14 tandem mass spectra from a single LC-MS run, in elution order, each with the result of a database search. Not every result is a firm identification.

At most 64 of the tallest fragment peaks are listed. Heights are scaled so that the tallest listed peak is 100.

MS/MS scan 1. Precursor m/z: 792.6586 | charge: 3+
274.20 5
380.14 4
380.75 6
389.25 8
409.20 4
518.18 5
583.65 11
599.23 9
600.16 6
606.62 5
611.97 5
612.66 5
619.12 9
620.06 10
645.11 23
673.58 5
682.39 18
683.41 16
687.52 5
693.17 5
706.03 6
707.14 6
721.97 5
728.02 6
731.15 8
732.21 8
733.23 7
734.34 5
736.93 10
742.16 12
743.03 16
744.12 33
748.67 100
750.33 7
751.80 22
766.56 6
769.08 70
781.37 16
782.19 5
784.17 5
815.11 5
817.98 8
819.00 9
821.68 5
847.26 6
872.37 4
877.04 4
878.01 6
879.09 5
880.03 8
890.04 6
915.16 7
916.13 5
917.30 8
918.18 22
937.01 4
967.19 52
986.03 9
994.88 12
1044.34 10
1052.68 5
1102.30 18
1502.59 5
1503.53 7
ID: [TMT6plex]-SGPQC[Carbamidomethyl]SS[Phospho]PTC[Carbamidomethyl]QEETEDVR [leaning]; [TMT6plex]-SGPQC[Carbamidomethyl]S[Phospho]SPTC[Carbamidomethyl]QEETEDVR [doubtful]
The peaks do not settle the modification site.
Protein: Palmdelphin (Palmd, Q9JHU2)
Protein positions: 379-396
Matched peaks (best match): 748.67 y6+; 682.39 y11++; 994.88 b15++; 583.65 y9++; 599.23 b4+; 619.12 y5+; 389.25 y3+; 731.15 y6-NH3+ or a5+; 750.33 b11++; 1052.68 b17-H3PO4++; 518.18 y4+; 274.20 y2+

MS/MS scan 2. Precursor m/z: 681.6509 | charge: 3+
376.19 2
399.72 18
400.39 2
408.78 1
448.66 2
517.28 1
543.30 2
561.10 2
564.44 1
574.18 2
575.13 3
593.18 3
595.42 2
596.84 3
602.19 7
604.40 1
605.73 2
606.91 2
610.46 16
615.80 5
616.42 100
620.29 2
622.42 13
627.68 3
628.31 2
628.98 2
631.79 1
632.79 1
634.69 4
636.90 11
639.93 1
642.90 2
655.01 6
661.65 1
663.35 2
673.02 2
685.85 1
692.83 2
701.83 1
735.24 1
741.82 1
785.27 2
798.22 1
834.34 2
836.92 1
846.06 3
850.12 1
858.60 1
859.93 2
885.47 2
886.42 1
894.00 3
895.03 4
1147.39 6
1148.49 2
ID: [Acetyl]-MIGVNSIHS[Phospho]SAGRLRS[Phospho]R [doubtful]; [Acetyl]-MIGVNSIHSS[Phospho]AGRLRS[Phospho]R [doubtful]; [TMT6plex]-S[Phospho]GSSASESYADQTSK[TMT6plex] [doubtful]
Matched peaks (best match): 610.46 b11++; 895.03 y7+; 894.00 b8+

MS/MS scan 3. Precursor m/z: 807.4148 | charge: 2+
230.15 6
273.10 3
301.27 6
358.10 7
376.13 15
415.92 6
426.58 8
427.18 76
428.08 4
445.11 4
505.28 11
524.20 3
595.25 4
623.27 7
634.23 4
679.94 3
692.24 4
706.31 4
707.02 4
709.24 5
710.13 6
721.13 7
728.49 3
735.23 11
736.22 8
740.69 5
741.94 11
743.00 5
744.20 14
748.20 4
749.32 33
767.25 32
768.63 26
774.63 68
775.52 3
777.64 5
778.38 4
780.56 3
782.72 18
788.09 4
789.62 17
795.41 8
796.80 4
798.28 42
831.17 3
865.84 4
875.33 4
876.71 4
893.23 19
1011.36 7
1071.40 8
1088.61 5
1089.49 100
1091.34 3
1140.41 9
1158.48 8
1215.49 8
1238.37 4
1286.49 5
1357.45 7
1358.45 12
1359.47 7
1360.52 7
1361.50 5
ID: [TMT6plex]-AGS[Phospho]PVSATEEK[TMT6plex] [fairly confident]
Intensity explained: 48%
Bonds covered: 7 of 10
Matched peaks: 1089.49 y8+; 427.18 b3-H3PO4+; 798.28 precursor-H2O++; 893.23 y6+; 376.13 y1+; 505.28 y2+; 735.23 y4+; 1140.41 b10-H3PO4+; 1158.48 y9-H3PO4+; 1071.40 y8-H2O+; 1215.49 y10-H3PO4+; 623.27 b5-H3PO4+; 721.13 b5+; 1011.36 b9-H3PO4+; 710.13 b6-H3PO4+; 301.27 b1+; 428.08 b3-H3PO4+ iso1; 634.23 y3+; 875.33 y6-H2O+; 524.20 b4-H3PO4+; 273.10 a1+; 1091.34 b9-H2O+

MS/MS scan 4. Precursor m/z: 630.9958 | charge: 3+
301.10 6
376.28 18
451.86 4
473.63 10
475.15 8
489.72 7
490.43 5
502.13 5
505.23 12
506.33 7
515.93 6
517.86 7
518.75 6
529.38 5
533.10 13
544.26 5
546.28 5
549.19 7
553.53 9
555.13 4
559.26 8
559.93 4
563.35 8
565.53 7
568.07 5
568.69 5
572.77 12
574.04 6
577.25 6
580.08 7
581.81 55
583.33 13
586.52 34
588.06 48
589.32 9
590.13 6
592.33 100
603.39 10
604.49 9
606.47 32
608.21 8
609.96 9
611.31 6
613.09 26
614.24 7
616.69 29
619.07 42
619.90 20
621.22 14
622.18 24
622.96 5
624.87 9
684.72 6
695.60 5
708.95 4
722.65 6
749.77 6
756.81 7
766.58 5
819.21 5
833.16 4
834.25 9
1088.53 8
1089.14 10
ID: no confident match

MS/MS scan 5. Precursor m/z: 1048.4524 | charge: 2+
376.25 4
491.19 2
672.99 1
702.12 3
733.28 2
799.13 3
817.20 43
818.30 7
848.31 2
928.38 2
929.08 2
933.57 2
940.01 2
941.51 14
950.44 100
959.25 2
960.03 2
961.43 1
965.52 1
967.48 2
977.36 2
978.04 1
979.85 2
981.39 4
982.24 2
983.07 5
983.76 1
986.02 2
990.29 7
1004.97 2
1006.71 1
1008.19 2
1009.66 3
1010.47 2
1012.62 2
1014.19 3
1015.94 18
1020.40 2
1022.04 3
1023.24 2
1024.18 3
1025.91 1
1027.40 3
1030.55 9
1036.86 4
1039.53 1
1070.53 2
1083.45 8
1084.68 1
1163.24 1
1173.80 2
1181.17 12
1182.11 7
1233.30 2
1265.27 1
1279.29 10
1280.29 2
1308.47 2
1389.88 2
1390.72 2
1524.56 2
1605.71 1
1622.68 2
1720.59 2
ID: [TMT6plex]-TGQGEDPS[Phospho]S[Phospho]DELDK[TMT6plex] [confident]
Intensity explained: 29%
Bonds covered: 4 of 13
Protein: E3 UFM1-protein ligase 1 (Ufl1, Q8CCJ3)
Protein positions: 745-758
Matched peaks: 817.20 b6+; 1181.17 y8-H3PO4+; 1279.29 y8+; 1182.11 y8-H3PO4+ iso1; 818.30 b6+ iso1; 983.07 b8-H3PO4+; 376.25 y1+; 702.12 b5+; 799.13 b6-H2O+; 1280.29 y8+ iso1; 733.28 y4+; 1622.68 b13-H3PO4+; 1265.27 b10-H3PO4+

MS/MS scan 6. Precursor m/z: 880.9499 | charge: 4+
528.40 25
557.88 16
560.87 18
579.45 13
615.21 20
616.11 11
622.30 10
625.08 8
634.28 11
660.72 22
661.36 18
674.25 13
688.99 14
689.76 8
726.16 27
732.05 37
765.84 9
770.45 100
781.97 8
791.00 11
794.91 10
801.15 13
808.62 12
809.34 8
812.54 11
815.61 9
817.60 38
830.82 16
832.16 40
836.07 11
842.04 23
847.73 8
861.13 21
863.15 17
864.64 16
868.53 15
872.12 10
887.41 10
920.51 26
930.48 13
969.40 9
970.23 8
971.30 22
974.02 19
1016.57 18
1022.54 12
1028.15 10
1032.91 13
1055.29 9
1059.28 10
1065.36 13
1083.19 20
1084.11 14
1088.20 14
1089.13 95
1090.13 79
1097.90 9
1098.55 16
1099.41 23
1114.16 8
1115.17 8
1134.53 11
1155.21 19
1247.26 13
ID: no reliable match

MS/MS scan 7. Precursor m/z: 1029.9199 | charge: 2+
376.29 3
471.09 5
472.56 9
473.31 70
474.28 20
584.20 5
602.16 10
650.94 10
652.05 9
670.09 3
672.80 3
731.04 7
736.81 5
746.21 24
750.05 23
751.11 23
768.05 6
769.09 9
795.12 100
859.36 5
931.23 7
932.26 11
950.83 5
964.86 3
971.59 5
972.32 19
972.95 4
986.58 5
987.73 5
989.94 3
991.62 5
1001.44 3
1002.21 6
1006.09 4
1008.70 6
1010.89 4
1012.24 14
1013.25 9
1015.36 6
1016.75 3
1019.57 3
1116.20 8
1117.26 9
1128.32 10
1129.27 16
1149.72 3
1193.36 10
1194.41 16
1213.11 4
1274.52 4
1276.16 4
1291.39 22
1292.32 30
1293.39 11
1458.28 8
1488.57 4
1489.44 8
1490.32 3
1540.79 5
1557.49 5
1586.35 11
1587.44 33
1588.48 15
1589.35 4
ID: no reliable match

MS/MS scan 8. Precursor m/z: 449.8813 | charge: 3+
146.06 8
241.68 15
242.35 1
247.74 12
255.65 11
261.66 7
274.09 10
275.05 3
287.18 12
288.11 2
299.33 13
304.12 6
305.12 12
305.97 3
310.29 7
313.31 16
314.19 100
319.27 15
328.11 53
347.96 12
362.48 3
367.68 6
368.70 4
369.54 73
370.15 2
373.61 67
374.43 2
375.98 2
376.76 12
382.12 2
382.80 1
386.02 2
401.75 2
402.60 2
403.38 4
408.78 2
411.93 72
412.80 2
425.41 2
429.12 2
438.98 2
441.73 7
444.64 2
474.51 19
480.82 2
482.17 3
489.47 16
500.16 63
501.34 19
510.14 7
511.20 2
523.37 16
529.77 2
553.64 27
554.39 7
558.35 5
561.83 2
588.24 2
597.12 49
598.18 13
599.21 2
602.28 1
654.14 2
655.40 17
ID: unknown

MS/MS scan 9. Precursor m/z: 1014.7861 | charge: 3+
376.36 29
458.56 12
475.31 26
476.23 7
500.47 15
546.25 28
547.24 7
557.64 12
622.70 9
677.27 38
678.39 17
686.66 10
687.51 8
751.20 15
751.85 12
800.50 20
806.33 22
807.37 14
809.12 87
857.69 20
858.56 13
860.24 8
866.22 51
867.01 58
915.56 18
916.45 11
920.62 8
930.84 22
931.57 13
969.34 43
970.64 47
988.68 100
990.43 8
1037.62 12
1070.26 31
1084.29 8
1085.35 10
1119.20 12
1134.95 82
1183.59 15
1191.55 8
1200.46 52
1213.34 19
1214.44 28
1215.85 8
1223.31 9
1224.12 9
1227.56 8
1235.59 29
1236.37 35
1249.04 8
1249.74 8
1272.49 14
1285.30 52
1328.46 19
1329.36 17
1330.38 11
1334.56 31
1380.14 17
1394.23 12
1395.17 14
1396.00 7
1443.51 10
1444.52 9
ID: [TMT6plex]-NRPGYVS[Phospho]EEEEDDEDYEMAVK[TMT6plex] [confident]
Intensity explained: 73%
Bonds covered: 12 of 20
Protein: E3 SUMO-protein ligase RanBP2 (Ranbp2, Q9ERU9)
Protein positions: 2499-2519
Matched peaks: 988.68 b15-H3PO4++; 809.12 b12-H3PO4++; 1134.95 b17-H3PO4++; 1285.30 b20-H3PO4++; 1200.46 b18-H3PO4++; 866.22 b13-H3PO4++; 969.34 y6+; 677.27 y4+; 1070.26 b16-H3PO4++; 1235.59 b19-H3PO4++; 376.36 y1+; 546.25 y3+; 1214.44 y18-H2O++; 475.31 y2+; 806.33 y5+; 930.84 b14-H3PO4++; 800.50 b11++; 857.69 b12++; 1213.34 y8+; 1328.46 y9+; 915.56 b13++ or y13++; 678.39 y4+ iso1; 1329.36 y9+ iso1; 1183.59 b17++; 751.20 b11-H3PO4++; 807.37 y5+ iso1; 1272.49 y19++; 1037.62 b15++; 458.56 b6++; 1119.20 b16++; 557.64 b8-H3PO4++; 686.66 b10-H3PO4++; 1443.51 y10+; 1223.31 y18++ or y19-H3PO4++; 1444.52 y10+ iso1; 1249.04 b18++; 1084.29 y7+; 547.24 y3+ iso1; 476.23 y2+ iso1

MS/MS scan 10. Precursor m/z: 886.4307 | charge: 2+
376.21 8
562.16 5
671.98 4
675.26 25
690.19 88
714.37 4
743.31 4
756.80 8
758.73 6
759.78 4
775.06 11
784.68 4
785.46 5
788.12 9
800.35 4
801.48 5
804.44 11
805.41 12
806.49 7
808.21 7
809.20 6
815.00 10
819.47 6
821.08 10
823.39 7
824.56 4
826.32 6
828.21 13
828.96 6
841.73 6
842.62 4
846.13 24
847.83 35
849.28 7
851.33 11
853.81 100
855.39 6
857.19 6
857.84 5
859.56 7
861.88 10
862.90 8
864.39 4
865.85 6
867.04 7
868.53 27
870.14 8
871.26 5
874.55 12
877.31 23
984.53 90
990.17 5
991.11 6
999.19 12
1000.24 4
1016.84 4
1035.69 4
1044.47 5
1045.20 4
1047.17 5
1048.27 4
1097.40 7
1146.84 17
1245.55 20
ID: [TMT6plex]-SSC[Carbamidomethyl]GS[Phospho]PPDLWK[TMT6plex] [tentative]; [TMT6plex]-S[Phospho]SC[Carbamidomethyl]GSPPDLWK[TMT6plex] [doubtful]; [TMT6plex]-SS[Phospho]C[Carbamidomethyl]GSPPDLWK[TMT6plex] [doubtful]
The peaks do not settle the modification site.
Protein: Chromosome alignment-maintaining phosphoprotein 1 (Champ1, Q8K327)
Protein positions: 460-470
Matched peaks (best match): 984.53 y6+; 690.19 b5-H3PO4+; 675.26 y3+; 877.31 precursor-H2O++; 999.19 b8-H3PO4+; 788.12 b5+; 376.21 y1+ or a2+; 1097.40 b8+; 562.16 y2+; 1000.24 b8-H3PO4+ iso1

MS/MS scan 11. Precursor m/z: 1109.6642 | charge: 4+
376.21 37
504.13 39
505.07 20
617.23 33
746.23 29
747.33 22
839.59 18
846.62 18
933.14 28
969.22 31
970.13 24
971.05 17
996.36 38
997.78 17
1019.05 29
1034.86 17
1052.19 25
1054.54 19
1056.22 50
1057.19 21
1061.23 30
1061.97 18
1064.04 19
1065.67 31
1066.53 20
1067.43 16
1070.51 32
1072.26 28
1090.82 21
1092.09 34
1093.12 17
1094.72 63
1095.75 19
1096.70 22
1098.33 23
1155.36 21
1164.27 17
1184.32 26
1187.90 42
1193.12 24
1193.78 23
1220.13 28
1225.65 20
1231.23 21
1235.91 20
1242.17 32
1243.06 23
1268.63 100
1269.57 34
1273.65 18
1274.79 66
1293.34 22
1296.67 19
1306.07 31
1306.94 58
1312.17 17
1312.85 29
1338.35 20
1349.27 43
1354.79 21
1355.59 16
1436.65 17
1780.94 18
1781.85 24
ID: not identified

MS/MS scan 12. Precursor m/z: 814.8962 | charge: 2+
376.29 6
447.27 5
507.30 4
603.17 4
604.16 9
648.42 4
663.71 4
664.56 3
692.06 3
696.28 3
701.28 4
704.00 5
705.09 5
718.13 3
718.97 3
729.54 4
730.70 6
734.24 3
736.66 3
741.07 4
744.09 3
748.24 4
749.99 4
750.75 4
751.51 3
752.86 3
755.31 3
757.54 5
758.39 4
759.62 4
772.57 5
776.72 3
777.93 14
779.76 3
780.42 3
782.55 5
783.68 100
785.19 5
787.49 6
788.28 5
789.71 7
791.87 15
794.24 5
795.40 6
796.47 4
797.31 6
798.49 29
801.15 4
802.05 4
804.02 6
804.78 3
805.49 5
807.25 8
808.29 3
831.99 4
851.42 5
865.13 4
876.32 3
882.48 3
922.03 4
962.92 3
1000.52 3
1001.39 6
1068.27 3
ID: unknown

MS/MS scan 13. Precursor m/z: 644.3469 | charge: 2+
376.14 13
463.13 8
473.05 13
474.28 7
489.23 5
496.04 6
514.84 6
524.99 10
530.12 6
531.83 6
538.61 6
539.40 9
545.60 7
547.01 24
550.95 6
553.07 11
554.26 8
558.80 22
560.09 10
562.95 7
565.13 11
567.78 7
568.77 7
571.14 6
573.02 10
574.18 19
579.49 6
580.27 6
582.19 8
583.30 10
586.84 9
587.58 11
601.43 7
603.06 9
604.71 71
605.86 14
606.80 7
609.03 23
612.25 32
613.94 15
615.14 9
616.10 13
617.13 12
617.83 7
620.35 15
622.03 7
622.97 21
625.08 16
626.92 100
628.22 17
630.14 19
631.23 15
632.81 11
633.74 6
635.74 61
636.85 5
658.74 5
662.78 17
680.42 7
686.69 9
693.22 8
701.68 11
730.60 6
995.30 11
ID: unassigned

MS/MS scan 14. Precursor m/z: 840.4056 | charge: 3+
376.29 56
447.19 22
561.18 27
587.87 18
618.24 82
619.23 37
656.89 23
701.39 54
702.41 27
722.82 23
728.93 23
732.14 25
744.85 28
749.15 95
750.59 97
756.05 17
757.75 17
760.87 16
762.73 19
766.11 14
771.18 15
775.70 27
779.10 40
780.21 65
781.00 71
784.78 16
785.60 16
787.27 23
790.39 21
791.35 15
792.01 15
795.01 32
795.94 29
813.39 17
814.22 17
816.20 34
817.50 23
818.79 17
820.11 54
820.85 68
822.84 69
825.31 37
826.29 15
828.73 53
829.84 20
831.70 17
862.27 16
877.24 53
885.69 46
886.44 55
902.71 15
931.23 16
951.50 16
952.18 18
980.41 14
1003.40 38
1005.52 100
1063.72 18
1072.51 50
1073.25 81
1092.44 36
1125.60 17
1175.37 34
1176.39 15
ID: [TMT6plex]-YFDSFGDLSS[Phospho]ASAIMGNAK[TMT6plex] [tentative]; [TMT6plex]-YFDSFGDLS[Phospho]SASAIMGNAK[TMT6plex] [doubtful]; [TMT6plex]-YFDS[Phospho]FGDLSSASAIMGNAK[TMT6plex] [doubtful]; [TMT6plex]-YFDSFGDLSSAS[Phospho]AIMGNAK[TMT6plex] [doubtful]
The peaks do not settle the modification site.
Matched peaks (best match): 750.59 b11++; 749.15 y5+; 618.24 y4+; 780.21 b13-H3PO4++; 376.29 y1+; 701.39 b11-H3PO4++; 1072.51 b18++; 885.69 b14++; 619.23 y4+ iso1; 816.20 y14++; 744.85 b12-H3PO4++; 561.18 y3+; 787.27 y13++; 447.19 y2+; 862.27 y6+; 784.78 b12-H2O++; 951.50 b15++

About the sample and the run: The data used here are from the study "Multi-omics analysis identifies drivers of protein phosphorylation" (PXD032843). The sample was obtained from Mus musculus. Sample conditions: strain: Collaborative Cross strains (mixed in multiplex); material: liver; treatment: fasted 6 hours; extract: Fe-NTA phosphopeptide enrichment; multiplexed samples: male and female mice of 58 Collaborative Cross strains plus pooled reference. Digest: trypsin. MS2 fragmentation method: CID. Low-resolution MS/MS; allow 0.5 m/z on fragment masses.